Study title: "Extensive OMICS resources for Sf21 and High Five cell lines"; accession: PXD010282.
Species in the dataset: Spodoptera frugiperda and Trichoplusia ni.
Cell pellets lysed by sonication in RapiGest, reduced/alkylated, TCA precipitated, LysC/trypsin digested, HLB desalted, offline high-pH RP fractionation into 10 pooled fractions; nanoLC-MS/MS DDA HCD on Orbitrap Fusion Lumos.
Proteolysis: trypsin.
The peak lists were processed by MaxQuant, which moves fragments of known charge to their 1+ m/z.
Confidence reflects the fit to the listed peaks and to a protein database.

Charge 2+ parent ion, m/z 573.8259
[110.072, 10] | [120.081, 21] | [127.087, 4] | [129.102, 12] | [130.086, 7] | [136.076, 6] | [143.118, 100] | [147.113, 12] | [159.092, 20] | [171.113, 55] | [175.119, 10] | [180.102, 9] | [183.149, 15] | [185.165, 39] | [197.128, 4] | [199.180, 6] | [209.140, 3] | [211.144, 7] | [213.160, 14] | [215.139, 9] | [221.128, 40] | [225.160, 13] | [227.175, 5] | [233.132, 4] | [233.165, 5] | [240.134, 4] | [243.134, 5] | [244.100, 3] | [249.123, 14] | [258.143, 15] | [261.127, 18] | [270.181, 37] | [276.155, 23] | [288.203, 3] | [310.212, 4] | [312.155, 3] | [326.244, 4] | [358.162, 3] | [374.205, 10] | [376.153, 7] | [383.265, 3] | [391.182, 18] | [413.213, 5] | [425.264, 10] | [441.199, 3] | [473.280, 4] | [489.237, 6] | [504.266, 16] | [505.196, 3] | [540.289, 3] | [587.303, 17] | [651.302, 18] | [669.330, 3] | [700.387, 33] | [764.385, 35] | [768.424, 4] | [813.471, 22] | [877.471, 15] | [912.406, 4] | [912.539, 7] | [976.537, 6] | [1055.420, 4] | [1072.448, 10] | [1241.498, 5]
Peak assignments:
m/z 129.10: y1-H2O+
m/z 130.09: y1-NH3+
m/z 143.12: a2+
m/z 147.11: y1+
m/z 171.11: b2+
m/z 185.17: internal IV-CO
m/z 199.18: internal IL-CO
m/z 213.16: internal IV
m/z 227.18: internal IL
m/z 233.13: internal LM(ox)-CO
m/z 258.14: y2-H2O+
m/z 261.13: internal LM(ox)
m/z 270.18: b3+
m/z 276.16: y2+
m/z 326.24: internal IVI
m/z 358.16: internal IDE
m/z 376.15: internal M(ox)ID
m/z 383.27: b4+
m/z 391.18: y3+
m/z 473.28: internal VILM(ox)
m/z 489.24: internal LM(ox)ID
m/z 504.27: y4+
m/z 505.20: internal M(ox)IDE
m/z 587.30: y5-CH4SO+
m/z 651.30: y5+
m/z 700.39: y6-CH4SO+
m/z 764.39: y6+
m/z 813.47: y7-CH4SO+
m/z 877.47: y7+
m/z 912.54: y8-CH4SO+
m/z 976.54: y8+
ID: GIVILM(ox)IDEK (confidence 99%)
Formula: C51H91N11O16S
Monoisotopic mass: 1145.6366 Da
Error: +0.6 ppm
Cleavages seen: 8 of 9
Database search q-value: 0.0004